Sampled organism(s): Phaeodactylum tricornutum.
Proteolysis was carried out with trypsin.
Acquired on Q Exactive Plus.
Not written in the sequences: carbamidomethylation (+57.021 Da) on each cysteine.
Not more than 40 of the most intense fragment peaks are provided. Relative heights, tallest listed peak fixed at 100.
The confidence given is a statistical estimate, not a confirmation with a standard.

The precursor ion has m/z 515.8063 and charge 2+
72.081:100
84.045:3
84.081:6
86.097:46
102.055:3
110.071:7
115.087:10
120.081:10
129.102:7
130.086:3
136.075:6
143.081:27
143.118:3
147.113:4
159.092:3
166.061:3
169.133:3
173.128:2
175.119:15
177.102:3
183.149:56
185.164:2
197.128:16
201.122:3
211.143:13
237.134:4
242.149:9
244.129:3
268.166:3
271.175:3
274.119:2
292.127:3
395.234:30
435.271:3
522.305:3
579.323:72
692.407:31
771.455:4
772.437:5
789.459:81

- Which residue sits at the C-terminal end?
  That is arginine (R).

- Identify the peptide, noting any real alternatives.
  AAVPIGSFLR 0.99

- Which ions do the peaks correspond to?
  72.081 [imm(V)], 86.097 [imm(L/I)], 115.087 [a2], 120.081 [imm(F)], 143.081 [b2], 169.133 [internal VP-CO], 175.119 [y1], 183.149 [internal PI-CO], 197.128 [internal VP], 211.143 [internal PI], 242.149 [b3], 268.166 [internal AVP], 271.175 [y2-NH3], 274.119 [internal GSF-H2O], 292.127 [internal GSF], 395.234 [y7^2], 435.271 [y3], 522.305 [y4], 579.323 [y5], 692.407 [y6], 771.455 [y7-H2O], 772.437 [y7-NH3], 789.459 [y7]

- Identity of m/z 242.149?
  What appears at m/z 242.149 is b3, namely the first 3 residues (AAV), charge 1+.

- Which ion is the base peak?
  The signal at m/z 72.081 is annotated imm(V): the immonium ion of valine.